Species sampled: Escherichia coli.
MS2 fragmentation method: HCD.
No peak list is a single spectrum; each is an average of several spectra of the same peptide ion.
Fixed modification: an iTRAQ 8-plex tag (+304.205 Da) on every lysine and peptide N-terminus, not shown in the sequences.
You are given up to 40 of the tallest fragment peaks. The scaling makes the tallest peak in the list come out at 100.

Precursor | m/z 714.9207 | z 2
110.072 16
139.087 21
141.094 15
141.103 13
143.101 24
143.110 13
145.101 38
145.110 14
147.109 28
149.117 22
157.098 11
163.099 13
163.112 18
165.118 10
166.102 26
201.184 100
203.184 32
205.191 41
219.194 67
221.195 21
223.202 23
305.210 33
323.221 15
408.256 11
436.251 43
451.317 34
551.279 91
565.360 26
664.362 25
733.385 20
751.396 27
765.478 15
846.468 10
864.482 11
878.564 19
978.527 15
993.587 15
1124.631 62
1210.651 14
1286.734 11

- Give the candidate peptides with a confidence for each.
  * MDLSINK [secure]

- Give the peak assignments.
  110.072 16 none
139.087 21 none
141.094 15 none
141.103 13 none
143.101 24 none
143.110 13 none
145.101 38 none
145.110 14 none
147.109 28 none
149.117 22 none
157.098 11 none
163.099 13 none
163.112 18 none
165.118 10 none
166.102 26 none
201.184 100 none
203.184 32 none
205.191 41 none
219.194 67 none
221.195 21 none
223.202 23 none
305.210 33 intact tag
323.221 15 none
408.256 11 a1+
436.251 43 b1+
451.317 34 y1+
551.279 91 b2+
565.360 26 y2+
664.362 25 b3+
733.385 20 b4-H2O+
751.396 27 b4+
765.478 15 y4+
846.468 10 b5-H2O+
864.482 11 b5+
878.564 19 y5+
978.527 15 b6+
993.587 15 y6+
1124.631 62 none
1210.651 14 none
1286.734 11 none

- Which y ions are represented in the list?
  y1, y2, y4, y5 and y6.

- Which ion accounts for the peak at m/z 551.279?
  At m/z 551.279: b2+, corresponding to the first 2 residues (MD), charge 1+.

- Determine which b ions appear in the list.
  b1, b2, b3, b4, b5 and b6.